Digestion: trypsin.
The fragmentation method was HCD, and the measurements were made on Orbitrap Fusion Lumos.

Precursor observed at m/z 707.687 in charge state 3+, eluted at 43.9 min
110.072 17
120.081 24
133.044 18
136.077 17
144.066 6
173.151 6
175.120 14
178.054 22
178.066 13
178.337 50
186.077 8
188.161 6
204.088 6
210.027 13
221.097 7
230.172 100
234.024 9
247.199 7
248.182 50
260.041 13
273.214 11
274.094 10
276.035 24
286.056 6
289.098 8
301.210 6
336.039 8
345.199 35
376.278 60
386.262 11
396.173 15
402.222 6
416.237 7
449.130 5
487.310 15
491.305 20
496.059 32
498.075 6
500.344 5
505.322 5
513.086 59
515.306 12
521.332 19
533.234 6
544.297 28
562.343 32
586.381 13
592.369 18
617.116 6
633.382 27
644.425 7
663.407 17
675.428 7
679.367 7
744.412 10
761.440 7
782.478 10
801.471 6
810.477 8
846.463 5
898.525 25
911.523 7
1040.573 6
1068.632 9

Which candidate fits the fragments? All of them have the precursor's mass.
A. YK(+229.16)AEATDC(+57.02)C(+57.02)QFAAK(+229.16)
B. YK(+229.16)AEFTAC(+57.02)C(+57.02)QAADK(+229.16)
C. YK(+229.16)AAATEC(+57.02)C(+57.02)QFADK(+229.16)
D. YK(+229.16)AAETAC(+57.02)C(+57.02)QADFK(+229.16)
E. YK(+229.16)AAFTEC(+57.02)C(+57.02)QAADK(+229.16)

E
Tally of matched b and y ions: 3 for A, 8 for B, 6 for C, 4 for D and 11 for E.

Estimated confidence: 99%
Peaks accounted for: 230.172 intact tag, 376.278 y1, 562.343 y3, 633.382 y4, 120.081 imm F, 491.305 y2, 521.332 b2, 592.369 b3, 133.044 imm C(cam), 663.407 b4, 136.077 imm Y, 744.412 y5-NH3, 782.478 a5, 810.477 b5, 911.523 b6, 761.440 y5, 1040.573 b7, 449.130 int C(+57.02)C(+57.02)Q, 500.344 int K(+229.16)AA